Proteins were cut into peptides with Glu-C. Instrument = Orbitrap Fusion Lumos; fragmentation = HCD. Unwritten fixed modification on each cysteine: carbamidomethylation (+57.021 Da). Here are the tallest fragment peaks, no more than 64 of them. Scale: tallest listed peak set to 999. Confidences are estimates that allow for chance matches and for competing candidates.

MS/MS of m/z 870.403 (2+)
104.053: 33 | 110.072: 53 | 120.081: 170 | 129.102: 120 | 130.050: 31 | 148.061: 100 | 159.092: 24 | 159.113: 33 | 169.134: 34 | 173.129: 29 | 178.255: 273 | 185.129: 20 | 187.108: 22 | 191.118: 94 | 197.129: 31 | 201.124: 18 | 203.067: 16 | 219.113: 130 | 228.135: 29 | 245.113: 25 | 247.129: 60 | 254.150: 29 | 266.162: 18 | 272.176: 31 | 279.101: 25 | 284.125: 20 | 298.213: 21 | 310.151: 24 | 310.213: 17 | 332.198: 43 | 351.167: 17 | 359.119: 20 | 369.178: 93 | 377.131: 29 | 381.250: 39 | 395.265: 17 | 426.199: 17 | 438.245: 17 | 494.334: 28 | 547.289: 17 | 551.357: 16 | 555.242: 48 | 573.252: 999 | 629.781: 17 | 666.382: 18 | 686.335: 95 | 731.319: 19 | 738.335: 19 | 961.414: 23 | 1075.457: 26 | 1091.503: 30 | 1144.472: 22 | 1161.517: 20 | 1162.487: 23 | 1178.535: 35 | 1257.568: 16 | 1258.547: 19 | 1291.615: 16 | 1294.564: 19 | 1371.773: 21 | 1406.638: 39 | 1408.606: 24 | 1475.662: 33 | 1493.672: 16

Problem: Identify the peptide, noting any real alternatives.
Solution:
* AFLNTEDKGDSLDSVE (0.99)

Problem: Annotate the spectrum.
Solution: imm F = 120.081 | y1-H2O = 130.050 | y1 = 148.061 | a2 = 191.118 | b2 = 219.113 | y2 = 247.129 | b3 = 332.198 | b5 = 547.289 | b14-H2O++ = 738.335 | b10 = 1091.503 | b11-NH3 = 1161.517 | b11 = 1178.535 | b12 = 1291.615 | y12 = 1294.564 | b13 = 1406.638 | y13 = 1408.606 | b14-H2O = 1475.662 | b14 = 1493.672

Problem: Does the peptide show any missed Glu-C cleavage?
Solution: After E6; 1 in total.

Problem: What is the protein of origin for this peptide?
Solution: Spectrin alpha chain, non-erythrocytic 1 (SPTAN1, Q13813), residues 1466 to 1481.

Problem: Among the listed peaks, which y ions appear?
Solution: y1, y2, y12 and y13.